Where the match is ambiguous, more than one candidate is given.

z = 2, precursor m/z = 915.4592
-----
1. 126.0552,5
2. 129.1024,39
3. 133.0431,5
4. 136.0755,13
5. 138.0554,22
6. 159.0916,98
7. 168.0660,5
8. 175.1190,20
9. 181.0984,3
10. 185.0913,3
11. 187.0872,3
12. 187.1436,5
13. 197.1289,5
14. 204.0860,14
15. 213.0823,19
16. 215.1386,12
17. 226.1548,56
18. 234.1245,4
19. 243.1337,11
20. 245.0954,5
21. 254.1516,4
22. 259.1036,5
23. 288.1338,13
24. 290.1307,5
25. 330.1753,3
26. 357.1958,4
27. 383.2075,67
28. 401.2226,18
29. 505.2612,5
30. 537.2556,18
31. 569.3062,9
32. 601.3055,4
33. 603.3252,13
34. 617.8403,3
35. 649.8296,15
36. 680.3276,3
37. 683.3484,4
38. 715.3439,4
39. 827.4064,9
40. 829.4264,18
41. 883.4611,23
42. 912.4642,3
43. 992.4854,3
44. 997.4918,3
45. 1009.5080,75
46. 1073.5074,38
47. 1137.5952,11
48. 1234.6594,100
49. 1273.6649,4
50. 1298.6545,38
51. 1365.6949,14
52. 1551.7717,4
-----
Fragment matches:
  175.12 y1
  603.33 y4
  829.43 y6
  1073.51 y8
  537.26 y8++
  601.31 y9++
  1298.65 y10
  649.83 y10++
  715.34 y11++
  215.14 b2
  401.22 b3
  1009.51 y8-CH4SO
  505.26 y8-CH4SO++
  569.31 y9-CH4SO++
  1234.66 y10-CH4SO
  1365.69 y11-CH4SO
  683.35 y11-CH4SO++
  1551.77 y12-CH4SO
  197.13 b2-H2O
  383.21 b3-H2O
  187.14 a2
  883.46 parent-CH4SO++
  226.15 int. PK
  243.13 int. EL
  245.10 int. PM[Oxidation]
  288.13 int. TW
  357.20 int. MPK
  159.09 Imm-W
Shortlist:
1. LTWMPKPM[Oxidation]PELWER	secure
Mass error: +1.9 ppm | Share of listed intensity explained: 78% | Backbone bonds with an ion: 8 of 13 | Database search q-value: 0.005 | Protein match: Arginine kinase (DPMN_045310, A0A9D4I1A3) | Location: 409-422 | Protein's organism: Dreissena polymorpha | Neutral mass: 1828.904 Da | Residues whose order the peaks leave open: L1-T2, P7-M8, P9-E10, L11-E13

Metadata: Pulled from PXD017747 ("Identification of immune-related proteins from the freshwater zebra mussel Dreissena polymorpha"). Source species: Dreissena polymorpha. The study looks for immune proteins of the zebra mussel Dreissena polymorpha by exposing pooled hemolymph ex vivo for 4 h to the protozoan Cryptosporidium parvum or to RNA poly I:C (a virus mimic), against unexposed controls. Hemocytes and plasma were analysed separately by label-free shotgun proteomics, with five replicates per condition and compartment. Proteins were proteolysed with trypsin. Measurements were performed with Q Exactive HF as the instrument.